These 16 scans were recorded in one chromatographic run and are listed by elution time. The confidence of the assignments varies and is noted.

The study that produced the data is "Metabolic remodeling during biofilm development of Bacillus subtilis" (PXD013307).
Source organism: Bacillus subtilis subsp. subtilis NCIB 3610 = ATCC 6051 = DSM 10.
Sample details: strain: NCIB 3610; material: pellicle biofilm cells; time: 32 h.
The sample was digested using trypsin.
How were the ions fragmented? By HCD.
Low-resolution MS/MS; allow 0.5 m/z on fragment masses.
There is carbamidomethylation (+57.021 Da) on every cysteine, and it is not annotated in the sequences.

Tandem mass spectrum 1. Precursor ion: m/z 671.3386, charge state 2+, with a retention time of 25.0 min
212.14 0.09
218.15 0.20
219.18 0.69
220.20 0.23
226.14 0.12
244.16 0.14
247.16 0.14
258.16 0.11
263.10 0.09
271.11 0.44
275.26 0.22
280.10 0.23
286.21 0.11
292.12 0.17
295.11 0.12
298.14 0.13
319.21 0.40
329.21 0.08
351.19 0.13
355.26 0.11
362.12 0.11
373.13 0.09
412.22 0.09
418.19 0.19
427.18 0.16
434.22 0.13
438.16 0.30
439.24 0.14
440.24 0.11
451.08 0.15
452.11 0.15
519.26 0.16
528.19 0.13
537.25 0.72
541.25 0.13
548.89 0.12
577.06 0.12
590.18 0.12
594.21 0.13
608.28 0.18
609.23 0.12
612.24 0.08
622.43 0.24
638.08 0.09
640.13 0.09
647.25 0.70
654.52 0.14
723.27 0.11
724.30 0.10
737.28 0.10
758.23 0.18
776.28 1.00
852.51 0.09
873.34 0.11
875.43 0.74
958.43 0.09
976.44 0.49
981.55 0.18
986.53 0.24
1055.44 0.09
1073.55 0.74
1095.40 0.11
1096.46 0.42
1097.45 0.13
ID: VFDEQDGIYKK (90%)
Modified residues: none
Error: +1.1 ppm
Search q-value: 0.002
Protein's organism: Bacillus subtilis
Ion assignments: 275.26 = y2 | 438.16 = y3 | 608.28 = y5 | 723.27 = y6 | 1095.40 = y9 | 247.16 = b2 | 362.12 = b3 | 258.16 = y2-NH3 | 219.18 = a2

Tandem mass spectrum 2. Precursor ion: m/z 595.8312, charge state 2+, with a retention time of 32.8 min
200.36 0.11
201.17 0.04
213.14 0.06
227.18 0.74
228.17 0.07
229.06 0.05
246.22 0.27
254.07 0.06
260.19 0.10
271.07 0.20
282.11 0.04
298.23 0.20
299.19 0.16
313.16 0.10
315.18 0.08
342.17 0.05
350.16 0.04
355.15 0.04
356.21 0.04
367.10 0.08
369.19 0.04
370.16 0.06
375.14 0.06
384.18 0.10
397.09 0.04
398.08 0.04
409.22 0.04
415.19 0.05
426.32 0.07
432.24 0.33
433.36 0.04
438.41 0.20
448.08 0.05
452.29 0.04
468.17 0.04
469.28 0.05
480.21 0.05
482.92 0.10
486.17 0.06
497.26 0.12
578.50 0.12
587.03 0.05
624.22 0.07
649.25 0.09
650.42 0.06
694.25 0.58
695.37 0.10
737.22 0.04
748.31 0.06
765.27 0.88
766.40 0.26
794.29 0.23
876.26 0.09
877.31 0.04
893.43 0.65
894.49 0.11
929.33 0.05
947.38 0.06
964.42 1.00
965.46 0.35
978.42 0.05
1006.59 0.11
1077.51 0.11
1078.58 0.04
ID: LLAQAVYGEAR (99%)
Modified residues: none
Error: +2.0 ppm
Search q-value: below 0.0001
Protein's organism: Bacillus subtilis
Ion assignments: 246.22 = y2 | 375.14 = y3 | 432.24 = y4 | 694.25 = y6 | 765.27 = y7 | 893.43 = y8 | 964.42 = y9 | 482.92 = y9 2+ | 1077.51 = y10 | 227.18 = b2 | 298.23 = b3 | 426.32 = b4 | 497.26 = b5 | 415.19 = y4-NH3 | 748.31 = y7-NH3 | 438.41 = y8-H2O 2+ | 947.38 = y9-NH3 | 409.22 = b4-NH3 | 480.21 = b5-NH3 | 469.28 = a5 | 433.36 = y4 iso1 | 695.37 = y6 iso1 | 766.40 = y7 iso1 | 894.49 = y8 iso1 | 965.46 = y9 iso1 | 1078.58 = y10 iso1

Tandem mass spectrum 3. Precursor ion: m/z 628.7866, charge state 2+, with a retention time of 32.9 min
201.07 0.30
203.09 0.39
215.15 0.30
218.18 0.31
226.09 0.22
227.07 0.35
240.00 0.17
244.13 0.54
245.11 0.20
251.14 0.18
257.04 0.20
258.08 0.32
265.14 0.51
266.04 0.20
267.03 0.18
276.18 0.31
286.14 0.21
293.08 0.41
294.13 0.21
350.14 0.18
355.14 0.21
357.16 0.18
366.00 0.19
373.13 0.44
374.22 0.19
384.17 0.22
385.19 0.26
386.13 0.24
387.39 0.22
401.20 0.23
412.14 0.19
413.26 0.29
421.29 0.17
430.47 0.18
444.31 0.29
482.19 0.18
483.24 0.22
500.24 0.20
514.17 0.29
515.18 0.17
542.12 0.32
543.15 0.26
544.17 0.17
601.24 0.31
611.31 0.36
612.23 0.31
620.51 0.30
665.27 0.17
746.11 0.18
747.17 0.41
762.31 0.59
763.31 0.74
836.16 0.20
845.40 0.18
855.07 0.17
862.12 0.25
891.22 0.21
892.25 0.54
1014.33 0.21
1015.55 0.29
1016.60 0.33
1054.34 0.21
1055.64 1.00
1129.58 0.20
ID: AMYEGMNELAK (90%)
Modified residues: none
Error: +0.8 ppm
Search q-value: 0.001
Protein's organism: Bacillus subtilis
Ion assignments: 218.18 = y2 | 762.31 = y7 | 1054.34 = y9 | 203.09 = b2 | 366.00 = b3 | 201.07 = y2-NH3 | 665.27 = b6-H2O

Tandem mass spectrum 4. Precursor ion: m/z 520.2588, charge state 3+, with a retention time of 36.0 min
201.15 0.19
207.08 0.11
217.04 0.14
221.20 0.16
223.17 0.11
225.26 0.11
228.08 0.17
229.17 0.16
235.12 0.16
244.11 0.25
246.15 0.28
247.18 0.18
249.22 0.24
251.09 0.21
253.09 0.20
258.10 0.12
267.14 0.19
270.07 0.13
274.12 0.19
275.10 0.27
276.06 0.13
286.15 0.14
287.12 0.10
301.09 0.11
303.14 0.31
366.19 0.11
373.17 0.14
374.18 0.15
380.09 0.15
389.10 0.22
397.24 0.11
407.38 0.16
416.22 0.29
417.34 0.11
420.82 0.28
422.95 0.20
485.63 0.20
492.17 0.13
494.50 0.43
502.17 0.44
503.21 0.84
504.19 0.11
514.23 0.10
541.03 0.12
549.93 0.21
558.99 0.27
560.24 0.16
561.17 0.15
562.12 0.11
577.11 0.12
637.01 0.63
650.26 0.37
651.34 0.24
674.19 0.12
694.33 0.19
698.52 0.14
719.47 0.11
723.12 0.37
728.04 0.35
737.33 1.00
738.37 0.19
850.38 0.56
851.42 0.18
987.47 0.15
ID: NGDGVEHLSFSIQR (99%)
Modified residues: none
Error: +0.6 ppm
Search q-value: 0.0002
Protein's organism: Bacillus subtilis
Ion assignments: 303.14 = y2 | 416.22 = y3 | 503.21 = y4 | 650.26 = y5 | 737.33 = y6 | 850.38 = y7 | 987.47 = y8 | 494.50 = y8 2+ | 558.99 = y9 2+ | 637.01 = y11 2+ | 694.33 = y12 2+ | 723.12 = y13 2+ | 514.23 = parent-H2O 3+ | 417.34 = y3 iso1 | 504.19 = y4 iso1 | 738.37 = y6 iso1 | 851.42 = y7 iso1

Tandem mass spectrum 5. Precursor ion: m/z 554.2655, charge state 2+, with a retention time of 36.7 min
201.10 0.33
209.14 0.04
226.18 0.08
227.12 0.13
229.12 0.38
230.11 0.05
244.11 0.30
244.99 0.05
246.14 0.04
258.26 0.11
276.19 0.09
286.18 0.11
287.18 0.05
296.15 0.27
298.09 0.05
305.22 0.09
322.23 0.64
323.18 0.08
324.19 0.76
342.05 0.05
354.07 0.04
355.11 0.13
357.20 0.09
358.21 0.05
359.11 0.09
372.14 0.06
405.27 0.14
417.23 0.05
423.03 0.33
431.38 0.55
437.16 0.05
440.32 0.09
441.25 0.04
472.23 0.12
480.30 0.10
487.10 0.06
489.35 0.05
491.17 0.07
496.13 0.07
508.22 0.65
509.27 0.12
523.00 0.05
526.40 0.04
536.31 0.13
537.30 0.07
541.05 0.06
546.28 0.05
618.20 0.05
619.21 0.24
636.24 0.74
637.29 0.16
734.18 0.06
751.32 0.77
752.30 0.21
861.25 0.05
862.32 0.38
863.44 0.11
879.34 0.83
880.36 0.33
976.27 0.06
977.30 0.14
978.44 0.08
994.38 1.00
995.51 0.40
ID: LDQDQWFR (99%)
Modified residues: none
Error: +1.7 ppm
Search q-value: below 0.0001
Protein's organism: Bacillus subtilis
Ion assignments: 322.23 = y2 | 508.22 = y3 | 636.24 = y4 | 751.32 = y5 | 879.34 = y6 | 440.32 = y6 2+ | 994.38 = y7 | 229.12 = b2 | 357.20 = b3 | 472.23 = b4 | 305.22 = y2-NH3 | 491.17 = y3-NH3 | 619.21 = y4-NH3 | 977.30 = y7-NH3 | 201.10 = a2 | 509.27 = y3 iso1 | 637.29 = y4 iso1 | 752.30 = y5 iso1 | 880.36 = y6 iso1 | 978.44 = y7-NH3 iso1 | 995.51 = y7 iso1

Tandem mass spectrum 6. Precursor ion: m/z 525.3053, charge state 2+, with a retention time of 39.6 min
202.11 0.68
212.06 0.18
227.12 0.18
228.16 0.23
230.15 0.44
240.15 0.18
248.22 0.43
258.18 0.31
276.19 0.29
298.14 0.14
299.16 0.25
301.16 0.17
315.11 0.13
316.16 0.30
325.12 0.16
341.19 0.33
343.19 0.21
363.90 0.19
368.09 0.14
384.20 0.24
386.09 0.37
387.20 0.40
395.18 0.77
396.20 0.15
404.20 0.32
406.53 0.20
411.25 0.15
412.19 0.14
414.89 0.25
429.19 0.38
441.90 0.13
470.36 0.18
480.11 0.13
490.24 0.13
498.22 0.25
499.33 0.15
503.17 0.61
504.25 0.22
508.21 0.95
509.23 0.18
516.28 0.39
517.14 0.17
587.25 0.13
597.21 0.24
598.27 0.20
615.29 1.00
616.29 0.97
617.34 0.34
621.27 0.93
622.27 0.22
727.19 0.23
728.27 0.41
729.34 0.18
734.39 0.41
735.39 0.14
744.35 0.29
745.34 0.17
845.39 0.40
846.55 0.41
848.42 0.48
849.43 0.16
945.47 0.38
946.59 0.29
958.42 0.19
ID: NSNIIIFTK (99%)
Modified residues: none
Error: +4.1 ppm
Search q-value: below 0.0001
Protein's organism: Bacillus subtilis
Ion assignments: 248.22 = y2 | 395.18 = y3 | 508.21 = y4 | 621.27 = y5 | 734.39 = y6 | 848.42 = y7 | 202.11 = b2 | 316.16 = b3 | 429.19 = b4 | 490.24 = y4-H2O | 298.14 = b3-H2O | 299.16 = b3-NH3 | 411.25 = b4-H2O | 516.28 = parent-H2O 2+ | 396.20 = y3 iso1 | 509.23 = y4 iso1 | 622.27 = y5 iso1 | 735.39 = y6 iso1 | 849.43 = y7 iso1

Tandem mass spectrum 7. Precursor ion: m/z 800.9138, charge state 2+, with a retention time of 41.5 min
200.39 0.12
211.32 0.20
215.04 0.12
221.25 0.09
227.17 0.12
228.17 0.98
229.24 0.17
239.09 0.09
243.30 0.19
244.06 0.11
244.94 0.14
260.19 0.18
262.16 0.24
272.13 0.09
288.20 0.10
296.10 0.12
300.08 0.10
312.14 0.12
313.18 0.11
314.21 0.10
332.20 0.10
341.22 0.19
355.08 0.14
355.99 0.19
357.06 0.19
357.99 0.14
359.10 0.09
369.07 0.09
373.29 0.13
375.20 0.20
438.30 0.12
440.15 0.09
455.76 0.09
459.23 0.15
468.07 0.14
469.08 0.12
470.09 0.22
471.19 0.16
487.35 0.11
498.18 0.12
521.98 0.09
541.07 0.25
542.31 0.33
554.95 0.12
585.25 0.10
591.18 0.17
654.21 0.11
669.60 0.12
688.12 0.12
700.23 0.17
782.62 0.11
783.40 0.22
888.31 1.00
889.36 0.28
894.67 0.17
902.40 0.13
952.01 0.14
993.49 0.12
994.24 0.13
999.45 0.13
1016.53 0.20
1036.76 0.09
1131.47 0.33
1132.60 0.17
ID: LNIEDQPSLSELSR (99%)
Modified residues: none
Error: +1.6 ppm
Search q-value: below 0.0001
Protein's organism: Bacillus subtilis
Ion assignments: 262.16 = y2 | 375.20 = y3 | 591.18 = y5 | 888.31 = y8 | 1016.53 = y9 | 1131.47 = y10 | 228.17 = b2 | 341.22 = b3 | 470.09 = b4 | 585.25 = b5 | 999.45 = y9-NH3 | 993.49 = b9-NH3 | 889.36 = y8 iso1 | 1132.60 = y10 iso1

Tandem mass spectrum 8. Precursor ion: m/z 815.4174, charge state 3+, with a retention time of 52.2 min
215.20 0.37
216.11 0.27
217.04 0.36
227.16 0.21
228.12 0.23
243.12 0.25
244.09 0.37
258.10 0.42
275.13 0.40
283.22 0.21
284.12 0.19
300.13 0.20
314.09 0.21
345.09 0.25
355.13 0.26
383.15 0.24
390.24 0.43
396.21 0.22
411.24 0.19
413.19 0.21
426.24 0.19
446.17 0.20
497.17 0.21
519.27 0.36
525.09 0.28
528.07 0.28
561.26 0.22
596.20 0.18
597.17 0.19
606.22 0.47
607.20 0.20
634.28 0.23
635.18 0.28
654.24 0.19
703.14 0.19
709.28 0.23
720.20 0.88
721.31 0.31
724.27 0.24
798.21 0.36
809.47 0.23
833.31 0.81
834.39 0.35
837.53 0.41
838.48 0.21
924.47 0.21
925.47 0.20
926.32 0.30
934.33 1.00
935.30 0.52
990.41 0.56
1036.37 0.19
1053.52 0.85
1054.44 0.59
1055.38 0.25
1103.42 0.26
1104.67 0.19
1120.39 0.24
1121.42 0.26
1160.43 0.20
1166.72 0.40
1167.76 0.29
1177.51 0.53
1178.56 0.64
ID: KPGQLEALSEITGWTLNSEDQK (99%)
Modified residues: none
Error: +3.0 ppm
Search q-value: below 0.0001
Protein's organism: Bacillus subtilis
Ion assignments: 275.13 = y2 | 390.24 = y3 | 519.27 = y4 | 606.22 = y5 | 720.20 = y6 | 833.31 = y7 | 934.33 = y8 | 1120.39 = y9 | 1177.51 = y10 | 283.22 = b3 | 411.24 = b4 | 724.27 = b7 | 837.53 = b8 | 924.47 = b9 | 1053.52 = b10 | 1166.72 = b11 | 634.28 = b12 2+ | 1103.42 = y9-NH3 | 1160.43 = y10-NH3 | 607.20 = y5 iso1 | 721.31 = y6 iso1 | 834.39 = y7 iso1 | 838.48 = b8 iso1 | 935.30 = y8 iso1 | 1054.44 = b10 iso1 | 1167.76 = b11 iso1

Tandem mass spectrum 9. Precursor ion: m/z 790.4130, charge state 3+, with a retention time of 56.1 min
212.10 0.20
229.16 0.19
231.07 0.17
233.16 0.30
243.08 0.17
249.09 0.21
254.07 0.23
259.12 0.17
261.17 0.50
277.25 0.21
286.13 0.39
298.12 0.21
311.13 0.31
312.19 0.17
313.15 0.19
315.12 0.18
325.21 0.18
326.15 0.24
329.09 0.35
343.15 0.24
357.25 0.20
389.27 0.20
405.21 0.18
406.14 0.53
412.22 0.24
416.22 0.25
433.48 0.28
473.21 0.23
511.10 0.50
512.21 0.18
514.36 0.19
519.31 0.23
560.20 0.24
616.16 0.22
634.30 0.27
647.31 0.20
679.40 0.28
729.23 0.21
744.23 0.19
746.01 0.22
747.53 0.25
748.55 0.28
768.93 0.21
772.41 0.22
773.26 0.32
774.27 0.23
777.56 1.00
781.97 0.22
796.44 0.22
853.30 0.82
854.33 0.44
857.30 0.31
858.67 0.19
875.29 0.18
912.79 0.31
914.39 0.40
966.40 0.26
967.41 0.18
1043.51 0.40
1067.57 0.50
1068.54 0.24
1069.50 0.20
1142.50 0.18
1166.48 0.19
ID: QTIFSGIQPSGSVTLGNYIGAMK (99%)
Modified residues: none
Error: +3.2 ppm
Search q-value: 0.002
Protein's organism: Bacillus subtilis
Ion assignments: 406.14 = y4 | 519.31 = y5 | 796.44 = y7 | 853.30 = y8 | 966.40 = y9 | 1067.57 = y10 | 1166.48 = y11 | 343.15 = b3 | 634.30 = b6 | 875.29 = b8 | 212.10 = b2-H2O | 325.21 = b3-H2O | 326.15 = b3-NH3 | 473.21 = b4-NH3 | 560.20 = b5-NH3 | 315.12 = a3 | 854.33 = y8 iso1 | 967.41 = y9 iso1 | 1068.54 = y10 iso1

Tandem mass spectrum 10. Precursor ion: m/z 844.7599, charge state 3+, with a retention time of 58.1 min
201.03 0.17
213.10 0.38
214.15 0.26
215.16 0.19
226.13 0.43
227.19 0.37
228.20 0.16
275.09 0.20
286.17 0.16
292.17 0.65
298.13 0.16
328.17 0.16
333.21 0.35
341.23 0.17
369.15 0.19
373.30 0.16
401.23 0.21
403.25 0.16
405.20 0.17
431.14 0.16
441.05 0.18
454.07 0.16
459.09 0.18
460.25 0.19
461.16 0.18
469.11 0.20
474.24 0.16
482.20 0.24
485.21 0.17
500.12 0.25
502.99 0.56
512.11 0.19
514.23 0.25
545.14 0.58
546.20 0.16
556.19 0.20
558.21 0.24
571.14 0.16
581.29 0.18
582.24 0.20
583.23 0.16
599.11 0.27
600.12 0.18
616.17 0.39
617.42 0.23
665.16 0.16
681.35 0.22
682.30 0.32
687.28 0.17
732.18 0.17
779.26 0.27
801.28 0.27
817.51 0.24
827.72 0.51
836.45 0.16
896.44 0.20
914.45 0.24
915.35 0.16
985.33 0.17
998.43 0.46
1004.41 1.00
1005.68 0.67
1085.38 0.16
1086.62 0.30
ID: LITADDITAIVSVTDPQYAPDGTR (90%)
Modified residues: none
Error: -7.0 ppm
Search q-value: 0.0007
Protein's organism: Bacillus subtilis
Ion assignments: 333.21 = y3 | 545.14 = y5 | 616.17 = y6 | 779.26 = y7 | 1004.41 = y9 | 502.99 = y9 2+ | 328.17 = b3 | 514.23 = b5 | 914.45 = b9 | 431.14 = y4-NH3 | 896.44 = b9-H2O or y17 2+ | 546.20 = y5 iso1 | 915.35 = b9 iso1

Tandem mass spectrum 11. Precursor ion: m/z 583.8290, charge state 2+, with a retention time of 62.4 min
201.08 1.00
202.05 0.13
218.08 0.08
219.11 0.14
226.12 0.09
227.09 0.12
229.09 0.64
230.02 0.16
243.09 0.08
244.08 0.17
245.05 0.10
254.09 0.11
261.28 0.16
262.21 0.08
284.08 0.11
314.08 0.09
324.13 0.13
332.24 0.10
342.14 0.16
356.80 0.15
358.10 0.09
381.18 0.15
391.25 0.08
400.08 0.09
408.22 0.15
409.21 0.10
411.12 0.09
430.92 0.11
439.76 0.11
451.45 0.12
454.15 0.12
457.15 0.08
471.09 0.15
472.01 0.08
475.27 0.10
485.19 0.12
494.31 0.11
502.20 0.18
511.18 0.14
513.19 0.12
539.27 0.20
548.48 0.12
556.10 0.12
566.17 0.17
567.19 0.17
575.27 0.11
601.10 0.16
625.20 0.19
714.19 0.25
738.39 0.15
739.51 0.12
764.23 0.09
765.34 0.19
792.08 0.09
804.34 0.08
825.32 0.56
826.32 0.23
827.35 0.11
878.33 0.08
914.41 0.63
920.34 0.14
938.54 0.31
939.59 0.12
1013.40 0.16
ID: DLLSLMLYAK (99%)
Modified residues: none
Error: +1.5 ppm
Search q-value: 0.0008
Protein's organism: Bacillus subtilis
Ion assignments: 218.08 = y2 | 381.18 = y3 | 494.31 = y4 | 625.20 = y5 | 738.39 = y6 | 825.32 = y7 | 938.54 = y8 | 229.09 = b2 | 342.14 = b3 | 324.13 = b3-H2O | 411.12 = b4-H2O | 201.08 = a2 | 314.08 = a3 | 826.32 = y7 iso1 | 939.59 = y8 iso1

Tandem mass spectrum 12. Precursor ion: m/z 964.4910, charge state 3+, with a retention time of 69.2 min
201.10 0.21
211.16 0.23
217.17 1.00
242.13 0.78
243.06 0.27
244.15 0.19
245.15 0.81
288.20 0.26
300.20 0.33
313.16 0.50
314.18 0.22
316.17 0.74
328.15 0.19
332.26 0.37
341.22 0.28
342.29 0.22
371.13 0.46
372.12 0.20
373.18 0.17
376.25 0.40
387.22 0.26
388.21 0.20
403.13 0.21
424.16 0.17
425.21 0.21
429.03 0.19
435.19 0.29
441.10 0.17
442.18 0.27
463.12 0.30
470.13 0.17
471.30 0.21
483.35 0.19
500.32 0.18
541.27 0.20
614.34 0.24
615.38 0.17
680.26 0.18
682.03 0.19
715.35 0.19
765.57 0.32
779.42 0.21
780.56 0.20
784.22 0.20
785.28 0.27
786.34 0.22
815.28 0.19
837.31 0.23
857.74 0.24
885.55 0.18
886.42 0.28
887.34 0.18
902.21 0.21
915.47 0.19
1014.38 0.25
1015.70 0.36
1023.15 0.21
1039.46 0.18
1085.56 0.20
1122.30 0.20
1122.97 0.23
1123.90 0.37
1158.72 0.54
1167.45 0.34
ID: MIAFLASDEAEWITGQIIHSEGGFIR (90%)
Modified residues: none
Error: +6.5 ppm
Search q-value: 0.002
Protein's organism: Bacillus subtilis
Ion assignments: 288.20 = y2 | 435.19 = y3 | 765.57 = y7 | 1015.70 = y9 | 857.74 = y15 2+ | 1122.97 = y20 2+ | 1158.72 = y21 2+ | 245.15 = b2 | 316.17 = b3 | 463.12 = b4 | 217.17 = a2

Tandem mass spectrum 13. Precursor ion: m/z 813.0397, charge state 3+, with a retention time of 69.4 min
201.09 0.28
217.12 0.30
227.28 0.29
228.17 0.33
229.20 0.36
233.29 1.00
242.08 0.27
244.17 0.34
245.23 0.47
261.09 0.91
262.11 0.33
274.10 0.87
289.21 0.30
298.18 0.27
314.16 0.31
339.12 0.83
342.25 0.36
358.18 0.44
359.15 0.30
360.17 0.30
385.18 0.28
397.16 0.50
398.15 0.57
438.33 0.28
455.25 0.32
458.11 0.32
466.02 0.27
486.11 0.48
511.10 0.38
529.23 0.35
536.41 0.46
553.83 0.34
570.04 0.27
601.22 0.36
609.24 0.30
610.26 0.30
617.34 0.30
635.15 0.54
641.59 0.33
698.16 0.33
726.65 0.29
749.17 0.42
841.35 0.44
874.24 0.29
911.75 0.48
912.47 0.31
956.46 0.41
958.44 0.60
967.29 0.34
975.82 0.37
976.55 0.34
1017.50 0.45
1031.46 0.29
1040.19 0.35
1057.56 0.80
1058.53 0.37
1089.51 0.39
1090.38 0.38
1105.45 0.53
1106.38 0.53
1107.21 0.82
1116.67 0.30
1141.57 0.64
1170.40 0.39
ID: (pyro)-QINFDEMDNEIPFLLSSGDNR (99%)
Modified residues: cyclisation to pyroglutamate on the N-terminus
Error: +2.8 ppm
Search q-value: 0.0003
Protein's organism: Bacillus subtilis
Ion assignments: 289.21 = y2 | 635.15 = y6 | 1105.45 = y10 | 976.55 = y17 2+ | 1107.21 = y19 2+ | 339.12 = b3 | 486.11 = b4 | 1017.50 = b18 2+ | 601.22 = b5 or b10-H2O 2+ | 610.26 = b10 2+ or y11 2+

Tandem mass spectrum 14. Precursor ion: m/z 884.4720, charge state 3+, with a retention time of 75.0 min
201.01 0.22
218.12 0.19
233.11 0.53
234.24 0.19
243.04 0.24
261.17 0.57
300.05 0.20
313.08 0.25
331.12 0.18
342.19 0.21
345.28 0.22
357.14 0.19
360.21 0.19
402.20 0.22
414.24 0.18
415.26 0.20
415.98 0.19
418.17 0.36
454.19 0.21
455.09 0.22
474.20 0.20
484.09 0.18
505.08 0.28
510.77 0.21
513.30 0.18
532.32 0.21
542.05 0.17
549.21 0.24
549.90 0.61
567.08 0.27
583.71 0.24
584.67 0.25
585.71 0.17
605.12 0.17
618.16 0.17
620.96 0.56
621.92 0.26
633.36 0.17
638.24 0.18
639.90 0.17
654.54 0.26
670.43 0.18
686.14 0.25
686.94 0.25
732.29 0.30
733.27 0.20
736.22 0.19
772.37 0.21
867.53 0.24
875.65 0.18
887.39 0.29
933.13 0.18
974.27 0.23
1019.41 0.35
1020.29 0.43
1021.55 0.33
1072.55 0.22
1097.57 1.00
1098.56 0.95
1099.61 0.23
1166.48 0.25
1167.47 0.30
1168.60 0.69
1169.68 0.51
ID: FIVTDGVFSMDGTIAPLDQIISLAK (99%)
Modified residues: none
Error: +0.5 ppm
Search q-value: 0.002
Protein's organism: Bacillus subtilis
Ion assignments: 218.12 = y2 | 331.12 = y3 | 418.17 = y4 | 772.37 = y7 | 887.39 = y8 | 1097.57 = y10 | 1168.60 = y11 | 261.17 = b2 | 360.21 = b3 | 732.29 = b7 | 201.01 = y2-NH3 | 513.30 = y5-H2O | 243.04 = b2-H2O | 233.11 = a2 | 549.21 = y10 2+ or b10 2+ | 1169.68 = y11 iso1

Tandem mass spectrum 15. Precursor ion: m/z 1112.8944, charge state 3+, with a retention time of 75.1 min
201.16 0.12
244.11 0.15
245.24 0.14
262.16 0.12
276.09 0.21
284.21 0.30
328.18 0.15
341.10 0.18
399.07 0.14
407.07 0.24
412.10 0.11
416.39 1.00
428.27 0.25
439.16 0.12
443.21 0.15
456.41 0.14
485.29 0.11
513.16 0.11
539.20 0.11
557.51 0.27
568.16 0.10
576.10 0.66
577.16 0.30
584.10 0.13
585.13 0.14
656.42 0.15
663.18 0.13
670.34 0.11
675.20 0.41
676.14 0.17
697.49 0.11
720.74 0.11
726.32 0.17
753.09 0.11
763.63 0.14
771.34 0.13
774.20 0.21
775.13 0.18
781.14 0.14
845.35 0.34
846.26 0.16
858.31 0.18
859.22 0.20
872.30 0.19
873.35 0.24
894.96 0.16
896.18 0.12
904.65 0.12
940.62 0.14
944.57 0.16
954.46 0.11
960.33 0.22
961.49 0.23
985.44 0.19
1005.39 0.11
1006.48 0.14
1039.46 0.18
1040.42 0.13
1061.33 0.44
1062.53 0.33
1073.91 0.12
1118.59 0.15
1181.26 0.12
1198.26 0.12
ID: TVNPITHYIGSFIDEFALSGITDAVVCPGSR (90%)
Modified residues: only the fixed ones
Error: +3.5 ppm
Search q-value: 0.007
Protein's organism: Bacillus subtilis
Ion assignments: 262.16 = y2 | 576.10 = y5 | 675.20 = y6 | 774.20 = y7 | 845.35 = y8 | 960.33 = y9 | 1061.33 = y10 | 904.65 = y25 3+ | 412.10 = b4 | 1039.46 = b9 | 399.07 = y4-NH3 | 577.16 = y5 iso1 | 676.14 = y6 iso1 | 846.26 = y8 iso1 | 1040.42 = b9 iso1 | 1062.53 = y10 iso1

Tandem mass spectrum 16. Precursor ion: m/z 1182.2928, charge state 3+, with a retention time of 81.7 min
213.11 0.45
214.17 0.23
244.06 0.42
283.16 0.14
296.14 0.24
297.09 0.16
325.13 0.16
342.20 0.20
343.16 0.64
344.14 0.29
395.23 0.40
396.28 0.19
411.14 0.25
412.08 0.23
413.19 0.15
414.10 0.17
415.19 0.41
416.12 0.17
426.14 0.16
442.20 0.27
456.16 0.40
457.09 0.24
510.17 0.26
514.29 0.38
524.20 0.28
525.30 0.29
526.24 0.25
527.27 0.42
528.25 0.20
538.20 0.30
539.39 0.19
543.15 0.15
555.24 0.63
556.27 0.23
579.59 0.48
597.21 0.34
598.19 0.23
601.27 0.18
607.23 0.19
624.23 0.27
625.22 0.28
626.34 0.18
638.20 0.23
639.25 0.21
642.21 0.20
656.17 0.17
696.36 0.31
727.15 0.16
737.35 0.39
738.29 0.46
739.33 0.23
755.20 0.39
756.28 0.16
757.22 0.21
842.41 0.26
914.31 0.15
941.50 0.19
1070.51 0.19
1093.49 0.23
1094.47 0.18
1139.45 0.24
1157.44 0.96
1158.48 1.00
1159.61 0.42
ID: LVENVSLPVFAVSLGAVESILSYPATMSHAAM(ox)PK (80%); LVENVSLPVFAVSLGAVESILSYPATM(ox)SHAAMPK (10%)
Localization is not certain.
Protein's organism: Bacillus subtilis
Ion assignments (best match): 244.06 = y2 | 757.22 = y7 | 1157.44 = y11 | 213.11 = b2 | 342.20 = b3 | 456.16 = b4 | 555.24 = b5 | 642.21 = b6 | 755.20 = b7 | 538.20 = b5-NH3 | 624.23 = b6-H2O | 625.22 = b6-NH3 | 737.35 = b7-H2O | 738.29 = b7-NH3 | 527.27 = a5 | 1070.51 = a10 | 1139.45 = y11-H2O or y22 2+ | 556.27 = b5 iso1 | 739.33 = b7-NH3 iso1 | 756.28 = b7 iso1